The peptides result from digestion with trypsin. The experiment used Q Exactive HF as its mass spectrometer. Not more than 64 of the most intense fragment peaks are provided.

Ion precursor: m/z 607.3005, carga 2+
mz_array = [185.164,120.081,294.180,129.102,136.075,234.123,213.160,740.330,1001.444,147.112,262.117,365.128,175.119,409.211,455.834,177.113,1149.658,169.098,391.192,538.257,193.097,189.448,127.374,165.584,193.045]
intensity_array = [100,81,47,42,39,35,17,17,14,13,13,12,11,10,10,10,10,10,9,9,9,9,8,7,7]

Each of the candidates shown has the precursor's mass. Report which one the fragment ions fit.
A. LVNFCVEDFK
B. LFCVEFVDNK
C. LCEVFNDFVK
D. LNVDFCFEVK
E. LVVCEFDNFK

It is A, LVNFCVEDFK.

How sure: almost certain
Peak annotations: y1 147.112, y2 294.180, y3 409.211, y4 538.257, y6 740.330, y8 1001.444, b2 213.160, y1-H2O 129.102, y3-H2O 391.192, a2 185.164, internal NF-CO 234.123, internal NF 262.117, internal NFC 365.128, immonium F 120.081